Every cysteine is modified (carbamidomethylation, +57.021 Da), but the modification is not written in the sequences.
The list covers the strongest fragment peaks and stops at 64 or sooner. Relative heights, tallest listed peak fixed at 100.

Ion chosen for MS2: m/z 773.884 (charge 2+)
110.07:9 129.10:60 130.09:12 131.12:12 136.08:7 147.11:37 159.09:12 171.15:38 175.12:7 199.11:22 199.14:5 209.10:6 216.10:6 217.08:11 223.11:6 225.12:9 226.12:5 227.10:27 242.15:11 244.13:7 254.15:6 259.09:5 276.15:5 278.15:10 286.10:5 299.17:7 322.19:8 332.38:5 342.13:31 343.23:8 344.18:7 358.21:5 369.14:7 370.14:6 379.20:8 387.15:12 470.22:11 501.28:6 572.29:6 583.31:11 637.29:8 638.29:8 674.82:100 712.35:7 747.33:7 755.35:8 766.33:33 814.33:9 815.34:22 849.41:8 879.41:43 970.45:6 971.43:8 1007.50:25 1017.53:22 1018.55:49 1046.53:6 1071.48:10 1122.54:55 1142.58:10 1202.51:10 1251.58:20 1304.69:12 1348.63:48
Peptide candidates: {"VVPEDKLEEETMK": "secure"}
Mods: none; Molecular formula: C66H111N15O25S; Explained intensity: 61%; Bonds covered: 10 of 12; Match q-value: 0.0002; Protein match: Enoyl-CoA hydratase domain-containing protein 3, mitochondrial (MEDL_43579, A0A8S3TPF0); Position in protein: 208-220; Observed mass: 1545.753 Da
Peak annotations:
147.11 → y1
278.15 → y2
379.20 → y3
637.29 → y5
766.33 → y6
879.41 → y7
1007.50 → y8
1122.54 → y9
1251.58 → y10
1348.63 → y11
674.82 → y11++
199.14 → b2
129.10 → y1-H2O
130.09 → y1-NH3
171.15 → a2
199.11 → int PE-CO
227.10 → int PE
244.13 → int DK
259.09 → int EE
342.13 → int PED
470.22 → int PEDK
583.31 → int PEDKL

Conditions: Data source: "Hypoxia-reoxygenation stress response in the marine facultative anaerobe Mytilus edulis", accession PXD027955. The sample was sourced from Mytilus edulis. Digestion protease: trypsin. The instrument in this experiment was Q Exactive.